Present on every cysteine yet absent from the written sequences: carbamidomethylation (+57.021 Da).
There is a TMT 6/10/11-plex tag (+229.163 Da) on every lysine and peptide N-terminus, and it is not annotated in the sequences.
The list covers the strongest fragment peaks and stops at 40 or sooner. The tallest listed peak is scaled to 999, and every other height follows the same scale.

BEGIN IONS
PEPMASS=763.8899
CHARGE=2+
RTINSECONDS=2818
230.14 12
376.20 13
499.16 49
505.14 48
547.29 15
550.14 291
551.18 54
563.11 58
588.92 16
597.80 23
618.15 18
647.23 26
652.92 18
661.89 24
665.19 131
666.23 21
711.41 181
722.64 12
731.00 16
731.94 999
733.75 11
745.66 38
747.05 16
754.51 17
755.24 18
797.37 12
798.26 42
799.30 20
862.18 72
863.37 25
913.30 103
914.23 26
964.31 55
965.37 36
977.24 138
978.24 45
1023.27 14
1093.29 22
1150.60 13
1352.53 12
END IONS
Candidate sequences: {"M[Oxidation]ADALDN[Deamidated]YVIR": "secure"}
Precursor mass error: +0.2 ppm
Matched peaks: 550.14 -> y4, 551.18 -> y4 M+1, 563.11 -> b3, 647.23 -> y5-H2O, 665.19 -> y5, 666.23 -> y5 M+1, 862.18 -> b6, 863.37 -> b6 M+1, 964.31 -> y8, 965.37 -> y8 M+1, 977.24 -> b7, 978.24 -> b7 M+1, 1352.53 -> b10

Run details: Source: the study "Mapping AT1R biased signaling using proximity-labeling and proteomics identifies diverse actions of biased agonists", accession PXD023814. The specimen is from Homo sapiens. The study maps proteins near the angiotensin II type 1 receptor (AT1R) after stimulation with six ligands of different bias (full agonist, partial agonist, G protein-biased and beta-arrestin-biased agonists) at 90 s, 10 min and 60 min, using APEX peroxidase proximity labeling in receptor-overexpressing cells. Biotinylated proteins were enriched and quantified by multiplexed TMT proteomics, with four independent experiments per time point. Recorded for this sample: material: cells (streptavidin-enriched proximity-labeled proteins); genotype: doxycycline-inducible AT1R-APEX overexpression; extract: biotin-streptavidin enrichment; method: TMT multiplexed labeling, Orbitrap. Protease: trypsin. Which fragmentation method? CID. Low-resolution MS/MS; allow 0.5 m/z on fragment masses.